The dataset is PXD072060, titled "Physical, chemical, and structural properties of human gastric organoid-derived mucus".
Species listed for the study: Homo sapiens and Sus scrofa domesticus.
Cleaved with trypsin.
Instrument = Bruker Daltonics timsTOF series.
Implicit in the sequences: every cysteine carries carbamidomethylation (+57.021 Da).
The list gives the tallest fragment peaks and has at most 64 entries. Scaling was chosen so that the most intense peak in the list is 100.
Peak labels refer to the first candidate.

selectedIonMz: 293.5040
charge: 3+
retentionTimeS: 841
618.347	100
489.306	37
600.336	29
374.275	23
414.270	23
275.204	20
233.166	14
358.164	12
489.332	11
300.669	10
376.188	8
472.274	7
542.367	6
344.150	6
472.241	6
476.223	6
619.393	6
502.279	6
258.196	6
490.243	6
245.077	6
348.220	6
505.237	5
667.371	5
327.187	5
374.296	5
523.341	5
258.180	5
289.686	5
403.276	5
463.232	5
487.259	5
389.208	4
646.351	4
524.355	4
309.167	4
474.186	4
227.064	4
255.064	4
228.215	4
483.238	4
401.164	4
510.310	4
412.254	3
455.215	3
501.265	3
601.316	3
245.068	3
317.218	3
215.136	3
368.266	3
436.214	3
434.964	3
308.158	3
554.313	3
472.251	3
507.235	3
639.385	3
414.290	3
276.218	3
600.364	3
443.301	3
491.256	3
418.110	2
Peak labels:
618.35	y5
489.31	y4
600.34	y5-H2O
374.28	y3
275.20	y2
233.17	a2
358.16	int(LED)
300.67	y5-H2O 2+
472.27	y4-NH3
472.24	int(EDVK)
245.08	int(ED)
505.24	b4
258.18	y2-NH3
601.32	y5-NH3
ID: FLEDVKK
ID confidence: 95%
Also possible: none in contention
Modifications: none | Molecular formula: C41H67N9O12 | Precursor mass error: -0.8 ppm | Share of listed intensity explained: 55% | Bond coverage: 4 of 6 | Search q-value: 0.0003 | Source protein: Alpha-1-antitrypsin (SERPINA1, P01009) | Protein's organism: Homo sapiens | Measured neutral mass: 877.490 Da